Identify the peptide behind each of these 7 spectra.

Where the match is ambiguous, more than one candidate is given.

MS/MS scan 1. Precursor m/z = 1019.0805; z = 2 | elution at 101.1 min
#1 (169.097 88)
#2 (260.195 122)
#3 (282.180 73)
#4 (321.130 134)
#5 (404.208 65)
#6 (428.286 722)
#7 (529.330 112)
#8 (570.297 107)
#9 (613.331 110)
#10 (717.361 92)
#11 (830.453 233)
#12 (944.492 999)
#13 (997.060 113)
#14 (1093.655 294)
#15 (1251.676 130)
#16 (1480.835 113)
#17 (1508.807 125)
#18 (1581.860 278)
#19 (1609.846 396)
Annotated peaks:
y2 260.195
y4 428.286
y5 529.330
y11 1093.655
b6 570.297
b7 717.361
b8 830.453
b9 944.492
b12 1251.676
b15 1508.807
b16 1609.846
a16 1581.860
internal PA 169.097
internal PAL 282.180
ID: RSSPAAFINPPIGTVTPALK [90%]
Formula: C93H153N25O26
Protein's organism: Homo sapiens

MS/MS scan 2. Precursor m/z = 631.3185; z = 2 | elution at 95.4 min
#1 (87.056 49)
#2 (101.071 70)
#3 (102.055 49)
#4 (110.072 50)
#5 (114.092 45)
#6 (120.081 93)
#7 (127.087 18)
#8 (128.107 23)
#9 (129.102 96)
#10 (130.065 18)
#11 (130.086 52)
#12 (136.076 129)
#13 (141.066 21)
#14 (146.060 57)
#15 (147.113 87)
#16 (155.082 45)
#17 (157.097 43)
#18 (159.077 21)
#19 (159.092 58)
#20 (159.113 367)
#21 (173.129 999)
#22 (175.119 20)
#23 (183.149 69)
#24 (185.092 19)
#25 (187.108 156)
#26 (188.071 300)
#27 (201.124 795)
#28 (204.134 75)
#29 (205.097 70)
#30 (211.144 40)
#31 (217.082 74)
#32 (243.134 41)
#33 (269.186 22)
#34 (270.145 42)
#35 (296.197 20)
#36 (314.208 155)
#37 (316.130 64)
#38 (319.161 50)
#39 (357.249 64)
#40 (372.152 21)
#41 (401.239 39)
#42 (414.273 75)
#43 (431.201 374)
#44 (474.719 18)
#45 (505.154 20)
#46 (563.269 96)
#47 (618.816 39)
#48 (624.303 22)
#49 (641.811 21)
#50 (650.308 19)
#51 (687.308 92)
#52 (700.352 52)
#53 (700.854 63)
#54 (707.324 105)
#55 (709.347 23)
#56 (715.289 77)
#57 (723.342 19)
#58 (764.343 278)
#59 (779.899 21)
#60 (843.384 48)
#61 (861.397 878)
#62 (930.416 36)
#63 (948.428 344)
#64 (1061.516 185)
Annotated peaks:
y1 147.113
y3 357.249
y4 414.273
y5 563.269
y7 707.324
y8 764.343
y9 861.397
y9(2+) 431.201
y10 948.428
y10(2+) 474.719
y11 1061.516
b2 201.124
b3 314.208
b4 401.239
y1-H2O 129.102
y1-NH3 130.086
y9-H2O 843.384
y10-H2O 930.416
b3-H2O 296.197
a2 173.129
internal PG-CO 127.087
internal PG 155.082
internal SP-CO 157.097
internal PI-CO 183.149
internal SP 185.092
internal PI 211.144
internal PGGSC[Methylthio]G 505.154
ID: SILSPGGSC[Methylthio]GPIK [99%]
Formula: C53H92N14O17S2
Protein's organism: Homo sapiens

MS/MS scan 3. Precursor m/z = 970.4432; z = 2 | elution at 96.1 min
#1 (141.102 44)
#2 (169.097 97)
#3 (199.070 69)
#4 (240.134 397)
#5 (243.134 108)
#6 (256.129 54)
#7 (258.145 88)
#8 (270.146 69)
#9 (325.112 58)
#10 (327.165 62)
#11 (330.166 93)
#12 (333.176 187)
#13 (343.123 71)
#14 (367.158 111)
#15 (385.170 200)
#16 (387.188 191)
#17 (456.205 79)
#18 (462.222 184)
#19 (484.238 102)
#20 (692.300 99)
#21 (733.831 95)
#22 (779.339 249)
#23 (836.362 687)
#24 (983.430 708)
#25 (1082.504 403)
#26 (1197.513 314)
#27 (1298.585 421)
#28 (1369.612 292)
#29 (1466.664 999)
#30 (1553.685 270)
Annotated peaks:
y3 333.176
y4 462.222
y6 692.300
y7 779.339
y8 836.362
y9 983.430
y10 1082.504
y11 1197.513
y12 1298.585
y13 1369.612
y14 1466.664
y14(2+) 733.831
y15 1553.685
b3 258.145
b4 387.188
b3-H2O 240.134
b5-H2O 456.205
internal PA-CO 141.102
internal PA 169.097
internal LE 243.134
internal SPA 256.129
internal PAT 270.146
internal SLE 330.166
internal ESPA 385.170
internal PATDV 484.238
ID: GSLESPATDVFGSTEEGEK [99%]
Formula: C81H126N20O35
Protein's organism: Homo sapiens

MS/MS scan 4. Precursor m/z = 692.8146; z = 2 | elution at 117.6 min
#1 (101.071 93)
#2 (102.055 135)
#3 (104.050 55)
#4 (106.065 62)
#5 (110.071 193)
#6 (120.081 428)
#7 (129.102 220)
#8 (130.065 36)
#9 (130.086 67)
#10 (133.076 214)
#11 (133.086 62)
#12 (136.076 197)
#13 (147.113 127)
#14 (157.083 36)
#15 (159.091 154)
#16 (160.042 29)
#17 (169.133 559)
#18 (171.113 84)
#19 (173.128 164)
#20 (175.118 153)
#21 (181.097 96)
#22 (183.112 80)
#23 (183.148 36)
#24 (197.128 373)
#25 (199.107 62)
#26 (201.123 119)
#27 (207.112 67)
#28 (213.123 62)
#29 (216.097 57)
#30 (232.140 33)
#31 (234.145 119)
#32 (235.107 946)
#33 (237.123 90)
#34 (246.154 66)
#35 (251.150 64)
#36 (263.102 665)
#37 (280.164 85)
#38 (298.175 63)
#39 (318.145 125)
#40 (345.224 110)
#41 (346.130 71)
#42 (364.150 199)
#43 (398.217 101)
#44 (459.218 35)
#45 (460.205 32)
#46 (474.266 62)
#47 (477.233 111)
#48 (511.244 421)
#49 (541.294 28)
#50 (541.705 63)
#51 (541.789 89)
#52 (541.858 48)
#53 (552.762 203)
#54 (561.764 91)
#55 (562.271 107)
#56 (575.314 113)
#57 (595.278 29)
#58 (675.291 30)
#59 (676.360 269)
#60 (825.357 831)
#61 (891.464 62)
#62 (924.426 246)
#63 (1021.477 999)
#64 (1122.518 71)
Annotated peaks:
y1 175.118
y2 232.140
y3 345.224
y4 474.266
y5 575.314
y6 676.360
y7 825.357
y8 924.426
y9 1021.477
y9(2+) 511.244
y10 1122.518
y10(2+) 561.764
b2 263.102
b3 364.150
y10-H2O(2+) 552.762
a2 235.107
internal PV-CO 169.133
internal LG 171.113
internal TP-H2O 181.097
internal PV 197.128
internal TP 199.107
internal TPV-H2O 280.164
internal TPV 298.175
imm. E 102.055
imm. F 120.081
ID: DFTPVC[Methylthio]TTELGR [99%]
Formula: C58H93N15O20S2
Protein's organism: Homo sapiens

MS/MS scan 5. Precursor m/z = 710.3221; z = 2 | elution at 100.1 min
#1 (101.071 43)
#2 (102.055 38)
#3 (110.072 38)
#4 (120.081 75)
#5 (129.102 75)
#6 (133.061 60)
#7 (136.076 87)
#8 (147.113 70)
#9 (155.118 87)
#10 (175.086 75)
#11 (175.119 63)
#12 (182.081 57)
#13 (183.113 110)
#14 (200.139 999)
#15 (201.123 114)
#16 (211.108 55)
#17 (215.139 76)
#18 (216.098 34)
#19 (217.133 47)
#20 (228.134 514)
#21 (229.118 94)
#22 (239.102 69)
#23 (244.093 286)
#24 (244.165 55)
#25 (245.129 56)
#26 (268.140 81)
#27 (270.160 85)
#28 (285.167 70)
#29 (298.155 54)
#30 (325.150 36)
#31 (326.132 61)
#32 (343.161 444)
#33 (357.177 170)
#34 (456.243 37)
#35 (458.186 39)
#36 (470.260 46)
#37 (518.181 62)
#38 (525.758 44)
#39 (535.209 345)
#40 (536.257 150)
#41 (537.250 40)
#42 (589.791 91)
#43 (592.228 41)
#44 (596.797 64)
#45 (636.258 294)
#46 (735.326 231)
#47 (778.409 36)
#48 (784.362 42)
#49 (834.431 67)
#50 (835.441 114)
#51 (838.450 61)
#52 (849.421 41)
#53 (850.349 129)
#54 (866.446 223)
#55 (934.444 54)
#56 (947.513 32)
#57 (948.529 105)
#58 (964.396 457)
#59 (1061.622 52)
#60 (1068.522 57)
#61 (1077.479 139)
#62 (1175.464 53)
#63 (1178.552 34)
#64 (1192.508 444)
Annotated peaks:
y1 175.119
y4 535.209
y5 636.258
y6 735.326
y7 850.349
y8 964.396
y9 1077.479
y10 1192.508
b2 228.134
b3 343.161
b4 456.243
y4-NH3 518.181
b2-NH3 211.108
b3-H2O 325.150
b3-NH3 326.132
a2 200.139
internal VT-H2O 183.113
internal VT 201.123
internal ID 229.118
internal DIND 458.186
ID: NIDINDVTPNC[Methylthio]R [99%]
Formula: C56H94N18O21S2
Protein's organism: Homo sapiens
Likely co-fragmented peptide: DQLLLGPTYATPK (2+, m/z 708.89): y1 147.113, b2 244.093, y2 244.165, b3 357.177, b4 470.260, y8 834.431, y9 947.513

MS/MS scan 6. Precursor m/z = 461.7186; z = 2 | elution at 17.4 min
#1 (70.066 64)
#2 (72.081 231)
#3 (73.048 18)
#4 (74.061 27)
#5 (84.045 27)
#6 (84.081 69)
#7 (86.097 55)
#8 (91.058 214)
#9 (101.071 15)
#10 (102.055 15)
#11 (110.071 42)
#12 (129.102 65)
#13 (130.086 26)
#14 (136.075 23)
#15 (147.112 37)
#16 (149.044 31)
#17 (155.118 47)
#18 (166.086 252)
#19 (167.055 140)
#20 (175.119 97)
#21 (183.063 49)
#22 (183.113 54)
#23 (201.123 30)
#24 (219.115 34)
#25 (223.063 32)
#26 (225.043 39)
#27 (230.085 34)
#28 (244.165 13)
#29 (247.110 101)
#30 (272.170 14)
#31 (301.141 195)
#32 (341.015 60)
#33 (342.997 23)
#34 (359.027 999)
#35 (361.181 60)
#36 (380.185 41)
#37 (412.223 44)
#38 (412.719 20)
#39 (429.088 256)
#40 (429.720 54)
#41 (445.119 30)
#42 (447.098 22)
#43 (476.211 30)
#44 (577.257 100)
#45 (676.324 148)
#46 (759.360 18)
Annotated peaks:
y1 175.119
y3 361.181
y4 476.211
y5 577.257
y6 676.324
b2 247.110
y7-CH4SO 759.360
b2-CH4SO 183.113
a2 219.115
precursor-CH4SO(2+) 429.720
imm. V 72.081
imm. T 74.061
ID: VM[Oxidation]VTDADR [99%]
Formula: C36H63N11O15S
Protein's organism: Homo sapiens

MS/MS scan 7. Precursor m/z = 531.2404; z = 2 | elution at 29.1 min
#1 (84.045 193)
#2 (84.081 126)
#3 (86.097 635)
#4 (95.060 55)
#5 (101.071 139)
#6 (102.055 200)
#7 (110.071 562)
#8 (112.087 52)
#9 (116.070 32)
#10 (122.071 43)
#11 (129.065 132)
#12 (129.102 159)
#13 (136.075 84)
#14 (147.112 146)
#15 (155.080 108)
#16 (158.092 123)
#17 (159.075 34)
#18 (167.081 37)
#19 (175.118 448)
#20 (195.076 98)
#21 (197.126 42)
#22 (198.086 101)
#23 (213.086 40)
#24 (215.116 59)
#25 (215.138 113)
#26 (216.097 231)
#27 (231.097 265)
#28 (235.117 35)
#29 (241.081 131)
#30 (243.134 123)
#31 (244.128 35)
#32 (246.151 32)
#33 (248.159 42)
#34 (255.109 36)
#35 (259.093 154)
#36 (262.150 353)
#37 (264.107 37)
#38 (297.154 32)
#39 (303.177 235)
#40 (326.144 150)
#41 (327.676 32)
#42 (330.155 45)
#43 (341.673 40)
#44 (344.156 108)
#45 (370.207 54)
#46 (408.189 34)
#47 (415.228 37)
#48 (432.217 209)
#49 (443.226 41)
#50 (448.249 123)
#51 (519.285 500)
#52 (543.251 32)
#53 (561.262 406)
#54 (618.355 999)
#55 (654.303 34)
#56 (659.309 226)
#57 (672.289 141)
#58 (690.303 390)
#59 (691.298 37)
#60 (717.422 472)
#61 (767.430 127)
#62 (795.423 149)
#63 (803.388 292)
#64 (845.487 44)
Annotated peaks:
y1 175.118
y2 303.177
y3 432.217
y4 561.262
y5 690.303
y6 803.388
b2 259.093
y1-NH3 158.092
y4-H2O 543.251
y5-H2O 672.289
b2-H2O 241.081
a1 102.055
a2 231.097
imm. E-H2O 84.045
imm. L/I 86.097
imm. Q 101.071
imm. R-NH3 112.087
ID: EELEEEQR [95%]
Formula: C42H68N12O20
Protein's organism: Homo sapiens

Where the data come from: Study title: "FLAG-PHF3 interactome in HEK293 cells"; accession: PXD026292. The analysed material came from Homo sapiens. The study identifies PHF3 as a reader of the phosphorylated RNA polymerase II C-terminal domain and a regulator of transcription and mRNA stability. This dataset maps the PHF3 interactome: FLAG-tagged PHF3 was transiently expressed in HEK293T cells and immunoprecipitated with anti-FLAG beads, with empty-vector immunoprecipitations as controls, across several independent experiments. Digestion: trypsin. The spectra come from Q Exactive, and fragmentation was by HCD.